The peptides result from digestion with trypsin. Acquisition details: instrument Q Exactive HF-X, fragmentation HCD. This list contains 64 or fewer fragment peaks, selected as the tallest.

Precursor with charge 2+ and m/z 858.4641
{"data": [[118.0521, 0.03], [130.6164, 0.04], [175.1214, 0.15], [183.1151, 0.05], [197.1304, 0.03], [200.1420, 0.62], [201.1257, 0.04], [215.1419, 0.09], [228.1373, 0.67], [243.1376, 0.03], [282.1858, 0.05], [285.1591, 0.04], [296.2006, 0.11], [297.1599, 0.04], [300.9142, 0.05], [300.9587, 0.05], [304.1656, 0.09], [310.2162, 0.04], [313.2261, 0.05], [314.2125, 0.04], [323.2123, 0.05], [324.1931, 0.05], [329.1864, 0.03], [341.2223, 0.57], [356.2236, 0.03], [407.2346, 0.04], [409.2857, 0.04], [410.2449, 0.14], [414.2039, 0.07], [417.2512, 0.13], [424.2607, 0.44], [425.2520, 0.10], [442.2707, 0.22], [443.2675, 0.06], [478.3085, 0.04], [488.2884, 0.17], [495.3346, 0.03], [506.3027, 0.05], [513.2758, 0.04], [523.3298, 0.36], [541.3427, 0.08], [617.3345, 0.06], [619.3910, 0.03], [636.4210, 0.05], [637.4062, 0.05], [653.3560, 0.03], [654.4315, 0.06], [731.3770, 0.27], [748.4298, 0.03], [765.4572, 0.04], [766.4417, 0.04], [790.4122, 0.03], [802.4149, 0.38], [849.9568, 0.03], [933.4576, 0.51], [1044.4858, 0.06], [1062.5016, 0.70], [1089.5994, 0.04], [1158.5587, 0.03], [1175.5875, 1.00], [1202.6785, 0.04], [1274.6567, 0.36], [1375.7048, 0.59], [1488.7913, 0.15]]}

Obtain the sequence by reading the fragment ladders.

Neutral precursor mass: 1714.914 Da, from m/z 858.4641 at charge 2+.

Reading from the C-terminal end, the y series starts at water plus a proton (19.018):
y1 175.1214: +156.1036 = R
y2 304.1656: +129.0442 = E
y3 417.2512: +113.0856 = L/I
y4 488.2884: +71.0372 = A
y5 617.3345: +129.0461 = E
y6 731.3770: +114.0425 = N
y7 802.4149: +71.0379 = A
y8 933.4576: +131.0427 = M
y9 1062.5016: +129.0440 = E
y10 1175.5875: +113.0859 = L/I
y11 1274.6567: +99.0692 = V
y12 1375.7048: +101.0481 = T
y13 1488.7913: +113.0865 = L/I
Between the last y ion and the whole peptide (MH+): 227.13 = maybe A + R, or L/I + N, or Q + V; order not shown

Beginning at a proton (1.007), read the b ions from the N-terminus:
b2 228.1373: +227.1300 = maybe A + R, or L/I + N, or Q + V; order not shown
b3 341.2223: +113.0850 = L/I
b4 442.2707: +101.0484 = T
b5 541.3427: +99.0720 = V
b6 654.4315: +113.0888 = L/I

Reading, N- to C-terminus: <gap 227.1300>LTVLEMANEALER (unresolved stretches are given as masses). Each L may be isoleucine.

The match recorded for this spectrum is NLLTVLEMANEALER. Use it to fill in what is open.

Gap 227.1300 -> NL (227.127)
Peptide mass: 1714.892 Da (calculated).

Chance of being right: 99%
Peak labels: 175.1214 [y1+] | 183.1151 [internal-TV-H2O] | 197.1304 [internal-LT-H2O] | 200.1420 [a2+] | 201.1257 [internal-TV] | 215.1419 [internal-LT] | 228.1373 [b2+] | 243.1376 [internal-LE] | 296.2006 [internal-LTV-H2O] | 304.1656 [y2+] | 313.2261 [a3+] | 314.2125 [internal-LTV] | 323.2123 [b3-H2O+] | 324.1931 [b3-NH3+] | 341.2223 [b3+] | 417.2512 [y3+] | 424.2607 [b4-H2O+] | 442.2707 [b4+] | 488.2884 [y4+] | 523.3298 [b5-H2O+] | 541.3427 [b5+] | 617.3345 [y5+] | 636.4210 [b6-H2O+] | 637.4062 [b6-NH3+] | 654.4315 [b6+] | 731.3770 [y6+] | 765.4572 [b7-H2O+] | 766.4417 [b7-NH3+] | 802.4149 [y7+] | 849.9568 [precursor-NH3++] | 933.4576 [y8+] | 1044.4858 [y9-H2O+] | 1062.5016 [y9+] | 1158.5587 [y10-NH3+] | 1175.5875 [y10+] | 1274.6567 [y11+] | 1375.7048 [y12+] | 1488.7913 [y13+]